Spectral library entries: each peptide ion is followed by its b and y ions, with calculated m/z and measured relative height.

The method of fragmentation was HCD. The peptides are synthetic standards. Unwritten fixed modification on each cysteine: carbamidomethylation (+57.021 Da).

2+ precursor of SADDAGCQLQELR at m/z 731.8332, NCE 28
1003.499;1000 y(8), 545.304;422 y(4)
417.246;332 y(3), 658.388;322 y(5)
786.447;309 y(6), 1074.536;302 y(9)
159.076;294 b(2), 946.477;291 y(7)
288.203;246 y(2), 274.103;216 b(3)
175.119;206 y(1), 389.130;198 b(4)
1189.563;154 y(10), 1304.590;135 y(11)
460.167;126 b(5), 517.189;51 b(6)
918.362;43 b(9), 805.278;41 b(8)
537.772;40 y(9)++, 473.742;32 y(7)++
677.220;32 b(7), 652.799;31 y(11)++
502.253;26 y(8)++, 595.285;16 y(10)++
1046.421;14 b(10), 688.317;13 y(12)++
1175.463;13 b(11), 1288.547;10 b(12)
393.727;2 y(6)++

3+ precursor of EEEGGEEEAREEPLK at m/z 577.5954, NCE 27
672.326;1000 y(12)++, 736.847;676 y(13)++
643.815;344 y(11)++, 550.783;240 y(9)++
615.304;136 y(10)++, 801.368;81 y(14)++
259.092;76 b(2), 486.261;75 y(8)++
421.740;65 y(7)++, 357.250;55 y(3)
147.113;46 y(1)

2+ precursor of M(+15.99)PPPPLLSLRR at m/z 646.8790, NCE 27
524.835;1000 y(9)++, 1048.663;239 y(9)
175.119;185 y(1), 573.361;167 y(10)++
1118.639;114 b(10), 951.610;111 y(8)
476.309;61 y(8)++, 245.095;59 b(2)
854.557;46 y(7), 342.148;32 b(3)

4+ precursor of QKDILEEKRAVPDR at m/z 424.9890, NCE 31
550.296;1000 y(9)++, 421.254;543 y(7)++
485.775;472 y(8)++, 387.199;363 y(3)
175.119;350 y(1), 606.838;249 y(10)++
194.103;109 y(3)++, 404.895;108 y(10)+++
324.186;88 y(8)+++, 480.932;67 y(12)+++
372.188;65 b(3), 357.206;48 y(6)++
442.589;43 y(11)+++, 485.272;42 b(4)
290.146;37 y(2), 523.630;35 y(13)+++
720.894;32 y(12)++, 557.304;27 y(5)
367.200;24 y(9)+++, 663.380;24 y(11)++
243.140;22 b(4)++, 281.172;22 y(7)+++
713.405;21 y(6), 508.279;9 b(13)+++
257.161;4 b(2), 364.203;3 b(6)++

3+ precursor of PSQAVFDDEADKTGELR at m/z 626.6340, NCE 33
698.323;1000 y(12)++, 575.315;621 y(5)
288.203;605 y(2), 747.857;533 y(13)++
783.376;522 y(14)++, 384.188;475 b(4)
703.410;419 y(6), 890.921;410 y(16)++
185.092;396 b(2), 1395.639;385 y(12)
818.437;356 y(7), 474.267;331 y(4)
567.275;327 y(10)++, 624.789;306 y(11)++
313.151;304 b(3), 889.474;289 y(8)
1248.570;278 y(11), 175.119;212 y(1)
483.256;209 b(5), 509.762;188 y(9)++
1133.543;185 y(10), 1018.516;164 y(9)
847.405;148 y(15)++, 445.241;100 y(8)++
352.208;94 y(6)++, 409.722;67 y(7)++
745.352;56 b(7), 860.378;56 b(8)
1565.744;53 y(14), 630.325;52 b(6)
417.246;37 y(3), 989.421;20 b(9)

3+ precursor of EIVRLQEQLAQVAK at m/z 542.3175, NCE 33
516.314;1000 y(5), 691.909;734 y(12)++
629.398;698 y(6), 218.150;423 y(2)
317.218;341 y(3), 445.277;254 y(4)
642.375;228 y(11)++, 147.113;218 y(1)
757.457;178 y(7), 886.499;160 y(8)
868.489;127 b(7), 243.134;120 b(2)
370.227;110 b(6)++, 739.446;102 b(6)
996.547;66 b(8), 498.777;59 b(8)++
748.451;55 y(13)++, 315.203;51 y(6)++
498.303;45 b(4), 258.661;25 y(5)++
434.748;23 b(7)++, 555.319;14 b(9)++
1014.558;13 y(9), 1127.642;10 y(10)
1180.668;8 b(10), 379.232;7 y(7)++
1109.631;6 b(9), 704.401;5 b(12)++
249.655;4 b(4)++, 223.142;4 y(4)++

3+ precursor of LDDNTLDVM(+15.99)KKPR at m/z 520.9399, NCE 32
724.364;1000 y(12)++, 666.851;766 y(11)++
272.172;407 y(2), 229.118;392 b(2)
609.337;341 y(10)++, 552.316;300 y(9)++
501.792;299 y(8)++, 889.492;232 y(7)
400.267;203 y(3), 387.736;168 y(6)++
445.250;166 y(7)++, 528.362;153 y(4)
774.465;126 y(6), 675.397;104 y(5)
1002.576;92 y(8), 344.145;88 b(3)
559.236;57 b(5), 175.119;57 y(1)
338.202;48 y(5)++, 672.320;34 b(6)
1103.624;26 y(9), 458.188;18 b(4)
645.324;10 b(11)++, 693.850;8 b(12)++
787.347;8 b(7), 264.684;7 y(4)++

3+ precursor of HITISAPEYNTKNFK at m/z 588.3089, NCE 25
756.888;1000 y(13)++, 570.788;536 y(9)++
251.150;430 b(2), 623.351;274 b(6)
813.430;255 y(14)++, 457.740;209 y(7)++
849.446;170 b(8), 649.822;159 y(11)++
1140.568;157 y(9), 914.473;132 y(7)
751.410;120 y(6), 706.364;102 y(12)++
606.306;79 y(10)++, 637.367;69 y(5)
1043.516;58 y(8), 552.314;47 b(5)
360.706;42 b(7)++, 465.282;40 b(4)
735.373;39 b(13)++, 536.319;39 y(4)
808.907;37 b(14)++, 408.224;37 y(3)
1298.638;31 y(11), 352.198;28 b(3)
294.181;26 y(2), 1012.510;13 b(9)
376.208;13 y(6)++, 614.304;13 b(11)++

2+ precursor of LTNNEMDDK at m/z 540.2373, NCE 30
865.336;1000 y(7), 966.383;572 y(8)
215.139;306 b(2), 751.293;258 y(6)
508.207;238 y(4), 262.140;234 y(2)
637.250;140 y(5), 377.167;123 y(3)
483.695;97 y(8)++, 147.113;84 y(1)
572.267;24 b(5), 433.171;20 y(7)++
443.225;18 b(4), 933.362;12 b(8)